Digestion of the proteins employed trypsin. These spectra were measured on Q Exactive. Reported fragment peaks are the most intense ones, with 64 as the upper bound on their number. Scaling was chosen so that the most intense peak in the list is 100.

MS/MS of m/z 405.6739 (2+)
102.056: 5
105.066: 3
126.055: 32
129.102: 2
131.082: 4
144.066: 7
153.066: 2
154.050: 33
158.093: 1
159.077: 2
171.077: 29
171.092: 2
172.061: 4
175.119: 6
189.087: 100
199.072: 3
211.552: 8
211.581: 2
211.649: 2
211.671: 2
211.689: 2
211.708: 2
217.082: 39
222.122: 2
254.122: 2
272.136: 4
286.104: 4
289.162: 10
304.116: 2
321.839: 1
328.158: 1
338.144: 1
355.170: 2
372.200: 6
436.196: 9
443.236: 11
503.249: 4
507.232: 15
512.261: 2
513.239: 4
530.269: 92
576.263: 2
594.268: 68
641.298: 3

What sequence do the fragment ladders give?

The neutral mass calculated from the precursor m/z 405.6739 and charge 2+ is 809.333 Da.

y series, C-terminal end first, starting from the mass of water plus a proton (19.018):
y1 175.119: +156.101 = R
y2 289.162: +114.043 = N
y3 436.196: +147.034 = M(+15.99)
y4 507.232: +71.036 = A
y5 594.268: +87.036 = S
Delta (MH+ - last y): 216.07 = a gap that may be D + T, or E + S (this step gives no order)

b series read N-terminus first; origin at a proton (1.007):
b2 217.082: +216.075 = a gap that may be C + L/I, or D + T, or E + S (this step gives no order)
b3 304.116: +87.034 = S

From these steps alone: [216.075 Da]SAM[+15.9949]NR.

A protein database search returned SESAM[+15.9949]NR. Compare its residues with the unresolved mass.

Gap 216.075 -> SE (216.075)
Calculated mass 809.334 Da; observed 809.333 Da.

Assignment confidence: 0.99
Marked peaks: {"102.06": "imm(E)", "131.08": "SA-CO internal", "158.09": "y1-NH3", "159.08": "SA internal", "175.12": "y1", "189.09": "a2", "199.07": "b2-H2O", "217.08": "b2", "222.12": "y4-CH4SO++", "254.12": "y4++", "272.14": "y2-NH3", "286.10": "b3-H2O", "289.16": "y2", "304.12": "b3", "372.20": "y3-CH4SO", "436.20": "y3", "443.24": "y4-CH4SO", "507.23": "y4", "530.27": "y5-CH4SO", "576.26": "y5-H2O", "594.27": "y5"}